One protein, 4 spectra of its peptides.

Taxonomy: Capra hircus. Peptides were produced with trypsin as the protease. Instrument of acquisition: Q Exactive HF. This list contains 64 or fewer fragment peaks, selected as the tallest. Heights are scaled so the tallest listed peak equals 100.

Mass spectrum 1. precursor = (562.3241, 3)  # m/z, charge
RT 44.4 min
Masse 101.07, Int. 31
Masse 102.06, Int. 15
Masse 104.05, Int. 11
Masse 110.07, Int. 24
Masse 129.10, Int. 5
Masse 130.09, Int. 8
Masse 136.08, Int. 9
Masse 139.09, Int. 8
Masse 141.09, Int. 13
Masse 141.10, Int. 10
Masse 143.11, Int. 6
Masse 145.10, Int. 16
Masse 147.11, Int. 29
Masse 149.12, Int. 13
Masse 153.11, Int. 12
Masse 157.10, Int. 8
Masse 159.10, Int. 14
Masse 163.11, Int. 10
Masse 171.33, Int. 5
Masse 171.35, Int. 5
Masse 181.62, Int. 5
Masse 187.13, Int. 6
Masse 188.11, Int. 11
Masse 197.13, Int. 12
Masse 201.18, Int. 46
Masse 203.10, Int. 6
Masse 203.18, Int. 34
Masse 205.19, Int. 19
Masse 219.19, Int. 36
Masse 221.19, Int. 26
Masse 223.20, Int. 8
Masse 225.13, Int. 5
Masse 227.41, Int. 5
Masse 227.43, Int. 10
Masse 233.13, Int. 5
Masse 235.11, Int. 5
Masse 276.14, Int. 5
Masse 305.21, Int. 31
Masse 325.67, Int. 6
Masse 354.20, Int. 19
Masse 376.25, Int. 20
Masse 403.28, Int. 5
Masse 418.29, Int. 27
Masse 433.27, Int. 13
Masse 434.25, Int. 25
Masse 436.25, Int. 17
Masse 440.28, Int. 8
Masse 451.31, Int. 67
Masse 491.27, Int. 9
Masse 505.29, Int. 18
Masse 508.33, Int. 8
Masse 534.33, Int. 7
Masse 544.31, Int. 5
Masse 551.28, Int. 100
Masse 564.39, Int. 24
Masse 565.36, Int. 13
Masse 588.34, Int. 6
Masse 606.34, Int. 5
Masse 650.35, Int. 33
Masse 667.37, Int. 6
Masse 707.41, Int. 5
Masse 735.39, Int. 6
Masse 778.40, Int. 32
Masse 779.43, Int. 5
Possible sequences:
1. [iTRAQ8plex]-MDVQLTELK[iTRAQ8plex]: fairly confident
Fragment ions:
Masse 101.07, Int. 31 [imm. Q]
Masse 102.06, Int. 15 [imm. E]
Masse 104.05, Int. 11 [imm. M]
Masse 110.07, Int. 24 [unknown]
Masse 129.10, Int. 5 [unknown]
Masse 130.09, Int. 8 [unknown]
Masse 136.08, Int. 9 [unknown]
Masse 139.09, Int. 8 [unknown]
Masse 141.09, Int. 13 [unknown]
Masse 141.10, Int. 10 [unknown]
Masse 143.11, Int. 6 [unknown]
Masse 145.10, Int. 16 [unknown]
Masse 147.11, Int. 29 [unknown]
Masse 149.12, Int. 13 [unknown]
Masse 153.11, Int. 12 [unknown]
Masse 157.10, Int. 8 [unknown]
Masse 159.10, Int. 14 [unknown]
Masse 163.11, Int. 10 [unknown]
Masse 171.33, Int. 5 [unknown]
Masse 171.35, Int. 5 [unknown]
Masse 181.62, Int. 5 [unknown]
Masse 187.13, Int. 6 [unknown]
Masse 188.11, Int. 11 [unknown]
Masse 197.13, Int. 12 [unknown]
Masse 201.18, Int. 46 [unknown]
Masse 203.10, Int. 6 [unknown]
Masse 203.18, Int. 34 [unknown]
Masse 205.19, Int. 19 [unknown]
Masse 219.19, Int. 36 [unknown]
Masse 221.19, Int. 26 [unknown]
Masse 223.20, Int. 8 [unknown]
Masse 225.13, Int. 5 [unknown]
Masse 227.41, Int. 5 [unknown]
Masse 227.43, Int. 10 [unknown]
Masse 233.13, Int. 5 [unknown]
Masse 235.11, Int. 5 [unknown]
Masse 276.14, Int. 5 [unknown]
Masse 305.21, Int. 31 [whole tag]
Masse 325.67, Int. 6 [unknown]
Masse 354.20, Int. 19 [unknown]
Masse 376.25, Int. 20 [unknown]
Masse 403.28, Int. 5 [unknown]
Masse 418.29, Int. 27 [unknown]
Masse 433.27, Int. 13 [unknown]
Masse 434.25, Int. 25 [unknown]
Masse 436.25, Int. 17 [b1]
Masse 440.28, Int. 8 [unknown]
Masse 451.31, Int. 67 [y1]
Masse 491.27, Int. 9 [unknown]
Masse 505.29, Int. 18 [unknown]
Masse 508.33, Int. 8 [unknown]
Masse 534.33, Int. 7 [unknown]
Masse 544.31, Int. 5 [unknown]
Masse 551.28, Int. 100 [b2]
Masse 564.39, Int. 24 [y2]
Masse 565.36, Int. 13 [unknown]
Masse 588.34, Int. 6 [unknown]
Masse 606.34, Int. 5 [unknown]
Masse 650.35, Int. 33 [b3]
Masse 667.37, Int. 6 [unknown]
Masse 707.41, Int. 5 [unknown]
Masse 735.39, Int. 6 [unknown]
Masse 778.40, Int. 32 [b4]
Masse 779.43, Int. 5 [unknown]

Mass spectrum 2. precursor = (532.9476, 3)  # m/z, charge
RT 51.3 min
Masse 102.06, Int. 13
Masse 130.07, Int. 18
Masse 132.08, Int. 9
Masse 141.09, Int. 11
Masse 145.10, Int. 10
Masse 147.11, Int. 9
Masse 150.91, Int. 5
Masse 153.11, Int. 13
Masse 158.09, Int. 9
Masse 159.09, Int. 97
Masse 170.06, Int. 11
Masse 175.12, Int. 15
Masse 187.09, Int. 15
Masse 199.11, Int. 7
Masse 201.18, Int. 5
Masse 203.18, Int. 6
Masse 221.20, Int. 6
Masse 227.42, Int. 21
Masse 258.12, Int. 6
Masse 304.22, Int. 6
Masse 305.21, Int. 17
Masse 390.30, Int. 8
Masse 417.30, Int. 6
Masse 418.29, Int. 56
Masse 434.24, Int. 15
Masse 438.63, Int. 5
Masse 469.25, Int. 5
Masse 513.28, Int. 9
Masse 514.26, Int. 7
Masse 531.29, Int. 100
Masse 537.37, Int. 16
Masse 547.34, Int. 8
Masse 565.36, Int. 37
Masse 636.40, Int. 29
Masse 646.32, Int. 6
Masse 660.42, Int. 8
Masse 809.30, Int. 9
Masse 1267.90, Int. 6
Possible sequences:
1. [iTRAQ8plex]-LFAWEDPTGTR: confident
Fragment ions:
Masse 102.06, Int. 13 [imm. E]
Masse 130.07, Int. 18 [unknown]
Masse 132.08, Int. 9 [unknown]
Masse 141.09, Int. 11 [unknown]
Masse 145.10, Int. 10 [unknown]
Masse 147.11, Int. 9 [unknown]
Masse 150.91, Int. 5 [unknown]
Masse 153.11, Int. 13 [unknown]
Masse 158.09, Int. 9 [y1-NH3]
Masse 159.09, Int. 97 [imm. W]
Masse 170.06, Int. 11 [unknown]
Masse 175.12, Int. 15 [y1]
Masse 187.09, Int. 15 [unknown]
Masse 199.11, Int. 7 [int(PT)]
Masse 201.18, Int. 5 [unknown]
Masse 203.18, Int. 6 [unknown]
Masse 221.20, Int. 6 [unknown]
Masse 227.42, Int. 21 [unknown]
Masse 258.12, Int. 6 [int(AW)]
Masse 304.22, Int. 6 [unknown]
Masse 305.21, Int. 17 [unknown]
Masse 390.30, Int. 8 [a1]
Masse 417.30, Int. 6 [unknown]
Masse 418.29, Int. 56 [b1]
Masse 434.24, Int. 15 [y4]
Masse 438.63, Int. 5 [unknown]
Masse 469.25, Int. 5 [unknown]
Masse 513.28, Int. 9 [y5-H2O]
Masse 514.26, Int. 7 [y5-NH3]
Masse 531.29, Int. 100 [y5]
Masse 537.37, Int. 16 [a2]
Masse 547.34, Int. 8 [unknown]
Masse 565.36, Int. 37 [b2]
Masse 636.40, Int. 29 [b3]
Masse 646.32, Int. 6 [y6]
Masse 660.42, Int. 8 [unknown]
Masse 809.30, Int. 9 [unknown]
Masse 1267.90, Int. 6 [unknown]

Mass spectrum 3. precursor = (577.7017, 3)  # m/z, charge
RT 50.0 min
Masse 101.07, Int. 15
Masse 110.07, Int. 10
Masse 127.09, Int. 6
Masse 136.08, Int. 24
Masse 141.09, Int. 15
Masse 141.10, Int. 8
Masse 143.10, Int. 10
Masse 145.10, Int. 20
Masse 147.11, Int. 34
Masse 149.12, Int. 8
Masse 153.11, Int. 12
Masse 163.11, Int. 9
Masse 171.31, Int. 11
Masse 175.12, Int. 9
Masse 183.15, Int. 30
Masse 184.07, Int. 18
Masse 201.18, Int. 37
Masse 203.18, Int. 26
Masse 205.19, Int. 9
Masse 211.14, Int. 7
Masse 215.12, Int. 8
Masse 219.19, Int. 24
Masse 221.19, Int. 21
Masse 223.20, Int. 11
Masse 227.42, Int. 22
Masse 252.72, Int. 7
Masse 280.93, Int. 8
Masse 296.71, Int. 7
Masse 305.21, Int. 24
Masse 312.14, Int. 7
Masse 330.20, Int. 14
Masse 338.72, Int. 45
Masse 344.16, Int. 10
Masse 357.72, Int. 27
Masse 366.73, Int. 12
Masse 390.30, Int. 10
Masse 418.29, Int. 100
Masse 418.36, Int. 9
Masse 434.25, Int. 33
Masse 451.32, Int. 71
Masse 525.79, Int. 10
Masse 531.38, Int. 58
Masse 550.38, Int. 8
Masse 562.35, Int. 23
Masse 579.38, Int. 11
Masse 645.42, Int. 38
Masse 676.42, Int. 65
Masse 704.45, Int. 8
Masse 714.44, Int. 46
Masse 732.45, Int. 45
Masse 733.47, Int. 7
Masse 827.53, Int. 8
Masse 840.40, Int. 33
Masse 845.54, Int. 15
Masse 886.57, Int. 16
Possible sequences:
1. [iTRAQ8plex]-LINSIPLPQK[iTRAQ8plex]: confident
Fragment ions:
Masse 101.07, Int. 15 [imm. Q]
Masse 110.07, Int. 10 [unknown]
Masse 127.09, Int. 6 [unknown]
Masse 136.08, Int. 24 [unknown]
Masse 141.09, Int. 15 [unknown]
Masse 141.10, Int. 8 [unknown]
Masse 143.10, Int. 10 [unknown]
Masse 145.10, Int. 20 [unknown]
Masse 147.11, Int. 34 [unknown]
Masse 149.12, Int. 8 [unknown]
Masse 153.11, Int. 12 [unknown]
Masse 163.11, Int. 9 [unknown]
Masse 171.31, Int. 11 [unknown]
Masse 175.12, Int. 9 [unknown]
Masse 183.15, Int. 30 [int(IP-CO)]
Masse 184.07, Int. 18 [unknown]
Masse 201.18, Int. 37 [unknown]
Masse 203.18, Int. 26 [unknown]
Masse 205.19, Int. 9 [unknown]
Masse 211.14, Int. 7 [int(IP)]
Masse 215.12, Int. 8 [unknown]
Masse 219.19, Int. 24 [unknown]
Masse 221.19, Int. 21 [unknown]
Masse 223.20, Int. 11 [unknown]
Masse 227.42, Int. 22 [unknown]
Masse 252.72, Int. 7 [unknown]
Masse 280.93, Int. 8 [unknown]
Masse 296.71, Int. 7 [unknown]
Masse 305.21, Int. 24 [whole tag]
Masse 312.14, Int. 7 [unknown]
Masse 330.20, Int. 14 [y3-NH3 2+]
Masse 338.72, Int. 45 [y3 2+]
Masse 344.16, Int. 10 [unknown]
Masse 357.72, Int. 27 [unknown]
Masse 366.73, Int. 12 [unknown]
Masse 390.30, Int. 10 [a1]
Masse 418.29, Int. 100 [b1]
Masse 418.36, Int. 9 [unknown]
Masse 434.25, Int. 33 [unknown]
Masse 451.32, Int. 71 [y1]
Masse 525.79, Int. 10 [unknown]
Masse 531.38, Int. 58 [b2]
Masse 550.38, Int. 8 [unknown]
Masse 562.35, Int. 23 [y2-NH3]
Masse 579.38, Int. 11 [y2]
Masse 645.42, Int. 38 [b3]
Masse 676.42, Int. 65 [y3]
Masse 704.45, Int. 8 [a4]
Masse 714.44, Int. 46 [b4-H2O]
Masse 732.45, Int. 45 [b4]
Masse 733.47, Int. 7 [unknown]
Masse 827.53, Int. 8 [b5-H2O]
Masse 840.40, Int. 33 [unknown]
Masse 845.54, Int. 15 [b5]
Masse 886.57, Int. 16 [y5]

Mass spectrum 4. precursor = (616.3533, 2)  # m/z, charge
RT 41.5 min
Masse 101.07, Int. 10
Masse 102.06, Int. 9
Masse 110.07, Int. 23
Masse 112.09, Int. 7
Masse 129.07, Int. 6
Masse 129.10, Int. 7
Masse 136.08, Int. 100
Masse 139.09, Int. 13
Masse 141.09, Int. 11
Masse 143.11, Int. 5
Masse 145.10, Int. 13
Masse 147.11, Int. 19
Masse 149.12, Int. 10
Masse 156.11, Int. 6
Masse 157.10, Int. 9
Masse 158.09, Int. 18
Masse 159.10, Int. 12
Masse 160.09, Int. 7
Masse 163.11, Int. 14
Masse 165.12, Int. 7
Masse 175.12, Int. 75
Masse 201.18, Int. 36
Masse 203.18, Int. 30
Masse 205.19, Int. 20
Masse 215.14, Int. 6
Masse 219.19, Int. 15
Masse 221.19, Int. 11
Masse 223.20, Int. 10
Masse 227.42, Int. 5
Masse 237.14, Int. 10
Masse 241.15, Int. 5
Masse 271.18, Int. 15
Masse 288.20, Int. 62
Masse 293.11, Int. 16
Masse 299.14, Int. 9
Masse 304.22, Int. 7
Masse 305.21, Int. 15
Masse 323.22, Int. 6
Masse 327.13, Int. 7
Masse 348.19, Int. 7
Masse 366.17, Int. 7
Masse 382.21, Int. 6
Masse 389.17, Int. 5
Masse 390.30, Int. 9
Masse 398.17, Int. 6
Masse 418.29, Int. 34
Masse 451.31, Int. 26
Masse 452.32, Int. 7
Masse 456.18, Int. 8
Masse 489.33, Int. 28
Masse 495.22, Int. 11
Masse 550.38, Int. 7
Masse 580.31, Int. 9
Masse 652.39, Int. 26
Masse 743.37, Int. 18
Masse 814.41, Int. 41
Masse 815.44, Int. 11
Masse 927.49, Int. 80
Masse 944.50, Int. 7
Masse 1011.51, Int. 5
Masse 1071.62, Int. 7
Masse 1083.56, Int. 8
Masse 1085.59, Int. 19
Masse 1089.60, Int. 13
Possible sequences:
1. [iTRAQ8plex]-LAYYEIR: fairly confident
Fragment ions:
Masse 101.07, Int. 10 [unknown]
Masse 102.06, Int. 9 [imm. E]
Masse 110.07, Int. 23 [unknown]
Masse 112.09, Int. 7 [imm. R-NH3]
Masse 129.07, Int. 6 [unknown]
Masse 129.10, Int. 7 [unknown]
Masse 136.08, Int. 100 [imm. Y]
Masse 139.09, Int. 13 [unknown]
Masse 141.09, Int. 11 [unknown]
Masse 143.11, Int. 5 [unknown]
Masse 145.10, Int. 13 [unknown]
Masse 147.11, Int. 19 [unknown]
Masse 149.12, Int. 10 [unknown]
Masse 156.11, Int. 6 [unknown]
Masse 157.10, Int. 9 [unknown]
Masse 158.09, Int. 18 [y1-NH3]
Masse 159.10, Int. 12 [unknown]
Masse 160.09, Int. 7 [unknown]
Masse 163.11, Int. 14 [unknown]
Masse 165.12, Int. 7 [unknown]
Masse 175.12, Int. 75 [y1]
Masse 201.18, Int. 36 [unknown]
Masse 203.18, Int. 30 [unknown]
Masse 205.19, Int. 20 [unknown]
Masse 215.14, Int. 6 [unknown]
Masse 219.19, Int. 15 [unknown]
Masse 221.19, Int. 11 [unknown]
Masse 223.20, Int. 10 [unknown]
Masse 227.42, Int. 5 [unknown]
Masse 237.14, Int. 10 [unknown]
Masse 241.15, Int. 5 [unknown]
Masse 271.18, Int. 15 [y2-NH3]
Masse 288.20, Int. 62 [y2]
Masse 293.11, Int. 16 [int(YE)]
Masse 299.14, Int. 9 [int(YY-CO)]
Masse 304.22, Int. 7 [unknown]
Masse 305.21, Int. 15 [whole tag]
Masse 323.22, Int. 6 [unknown]
Masse 327.13, Int. 7 [int(YY)]
Masse 348.19, Int. 7 [unknown]
Masse 366.17, Int. 7 [unknown]
Masse 382.21, Int. 6 [unknown]
Masse 389.17, Int. 5 [unknown]
Masse 390.30, Int. 9 [a1]
Masse 398.17, Int. 6 [int(AYY)]
Masse 418.29, Int. 34 [b1]
Masse 451.31, Int. 26 [unknown]
Masse 452.32, Int. 7 [unknown]
Masse 456.18, Int. 8 [int(YYE)]
Masse 489.33, Int. 28 [b2]
Masse 495.22, Int. 11 [unknown]
Masse 550.38, Int. 7 [unknown]
Masse 580.31, Int. 9 [y4]
Masse 652.39, Int. 26 [b3]
Masse 743.37, Int. 18 [y5]
Masse 814.41, Int. 41 [y6]
Masse 815.44, Int. 11 [unknown]
Masse 927.49, Int. 80 [unknown]
Masse 944.50, Int. 7 [b5]
Masse 1011.51, Int. 5 [unknown]
Masse 1071.62, Int. 7 [unknown]
Masse 1083.56, Int. 8 [unknown]
Masse 1085.59, Int. 19 [unknown]
Masse 1089.60, Int. 13 [unknown]

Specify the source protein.
Vacuolar protein sorting 13 homolog C (VPS13C, A0A452FH58).